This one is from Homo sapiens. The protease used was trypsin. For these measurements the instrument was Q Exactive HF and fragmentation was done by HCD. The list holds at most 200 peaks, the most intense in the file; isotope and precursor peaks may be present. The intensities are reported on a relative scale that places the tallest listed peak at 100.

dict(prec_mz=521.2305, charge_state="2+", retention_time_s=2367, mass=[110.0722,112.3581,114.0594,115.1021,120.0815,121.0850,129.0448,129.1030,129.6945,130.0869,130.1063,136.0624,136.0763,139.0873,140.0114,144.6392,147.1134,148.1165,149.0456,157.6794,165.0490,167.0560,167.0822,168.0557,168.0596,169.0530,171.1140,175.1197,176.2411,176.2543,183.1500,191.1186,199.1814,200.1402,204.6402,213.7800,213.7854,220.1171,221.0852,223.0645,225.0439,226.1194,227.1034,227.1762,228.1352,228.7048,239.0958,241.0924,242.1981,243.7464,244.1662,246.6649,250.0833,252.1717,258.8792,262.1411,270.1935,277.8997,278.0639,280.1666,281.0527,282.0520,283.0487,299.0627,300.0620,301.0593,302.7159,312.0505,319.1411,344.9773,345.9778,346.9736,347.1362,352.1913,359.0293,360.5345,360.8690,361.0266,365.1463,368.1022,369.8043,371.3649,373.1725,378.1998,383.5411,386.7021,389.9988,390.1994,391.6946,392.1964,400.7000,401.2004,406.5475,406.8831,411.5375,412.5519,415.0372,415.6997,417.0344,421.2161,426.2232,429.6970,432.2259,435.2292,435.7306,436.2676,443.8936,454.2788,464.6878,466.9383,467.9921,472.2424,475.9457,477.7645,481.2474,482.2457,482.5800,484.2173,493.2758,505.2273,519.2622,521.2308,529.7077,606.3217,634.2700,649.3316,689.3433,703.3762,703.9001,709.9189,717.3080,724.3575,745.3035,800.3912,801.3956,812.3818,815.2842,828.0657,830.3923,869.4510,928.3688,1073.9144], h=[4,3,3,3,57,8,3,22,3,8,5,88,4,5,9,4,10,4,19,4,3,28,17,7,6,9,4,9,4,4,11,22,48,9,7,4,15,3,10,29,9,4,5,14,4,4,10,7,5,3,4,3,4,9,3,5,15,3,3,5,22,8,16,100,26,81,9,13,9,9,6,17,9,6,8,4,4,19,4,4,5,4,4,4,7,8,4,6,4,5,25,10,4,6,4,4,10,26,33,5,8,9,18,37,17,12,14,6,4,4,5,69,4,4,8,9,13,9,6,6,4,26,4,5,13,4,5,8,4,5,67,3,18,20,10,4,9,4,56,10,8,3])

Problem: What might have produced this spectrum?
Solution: ILT(+79.97)EDQDK (near certain, 99%)

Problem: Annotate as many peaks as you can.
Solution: {"472.24": "precursor-H3PO4^2", "717.31": "y(6)-H3PO4", "830.39": "y(7)-H3PO4", "199.18": "a(2)", "415.70": "y(7)-H3PO4^2", "521.23": "precursor^2", "129.10": "y(1)-H2O", "227.18": "b(2)", "634.27": "y(5)", "147.11": "y(1)", "815.28": "y(6)", "928.37": "y(7)", "130.09": "y(1)-NH3", "390.20": "y(3)", "505.23": "y(4)", "262.14": "y(2)", "130.11": "y(1)-H2O 13C", "464.69": "y(7)^2", "373.17": "y(3)-NH3"}

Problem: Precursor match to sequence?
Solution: m/z (calc) = 521.2286; error = +3.6 ppm.

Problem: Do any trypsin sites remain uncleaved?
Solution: None were missed.

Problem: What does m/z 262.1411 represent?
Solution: m/z 262.1411 = y(2); the last 2 residues (DK), charge 1+.